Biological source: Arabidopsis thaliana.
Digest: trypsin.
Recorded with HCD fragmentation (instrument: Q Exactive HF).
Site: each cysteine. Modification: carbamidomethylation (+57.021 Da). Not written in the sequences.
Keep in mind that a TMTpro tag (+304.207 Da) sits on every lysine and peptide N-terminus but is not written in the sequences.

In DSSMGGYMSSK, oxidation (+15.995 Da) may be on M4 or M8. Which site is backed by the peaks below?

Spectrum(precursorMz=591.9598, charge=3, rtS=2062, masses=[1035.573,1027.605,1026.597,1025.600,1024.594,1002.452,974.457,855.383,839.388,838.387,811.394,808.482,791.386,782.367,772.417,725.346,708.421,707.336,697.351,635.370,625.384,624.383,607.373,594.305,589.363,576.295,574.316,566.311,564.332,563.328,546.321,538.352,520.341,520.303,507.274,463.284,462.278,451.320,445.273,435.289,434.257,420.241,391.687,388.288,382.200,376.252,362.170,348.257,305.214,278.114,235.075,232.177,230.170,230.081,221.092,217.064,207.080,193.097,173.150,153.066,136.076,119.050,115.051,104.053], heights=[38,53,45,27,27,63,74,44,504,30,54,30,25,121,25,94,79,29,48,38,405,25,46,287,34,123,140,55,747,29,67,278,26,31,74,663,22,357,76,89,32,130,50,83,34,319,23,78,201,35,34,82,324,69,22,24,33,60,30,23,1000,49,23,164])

When tested against b4 at 725.346, b5 at 782.367 and b6 at 839.388, the placement at M8 holds and the placement at M4 does not. The position is M8, as in DSSMGGYM[Oxidation]SSK.

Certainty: 99%
Fragment matches: 104.053: immonium M | 115.051: internal-GG | 136.076: immonium Y | 193.097: internal-GY-CO | 207.080: internal-M[Oxidation]S-CO | 217.064: internal-M[Oxidation]S-H2O | 221.092: internal-GY | 235.075: internal-M[Oxidation]S | 278.114: internal-GGY | 305.214: cleaved tag | 420.241: b1 | 451.320: y1 | 507.274: b2 | 520.341: y2-H2O | 538.352: y2 | 566.311: a3 | 576.295: b3-H2O | 594.305: b3 | 607.373: y3-H2O | 625.384: y3 | 697.351: a4 | 707.336: b4-H2O | 708.421: y4-CH4SO | 725.346: b4 | 772.417: y4 | 782.367: b5 | 811.394: a6 | 839.388: b6 | 974.457: a7 | 1002.452: b7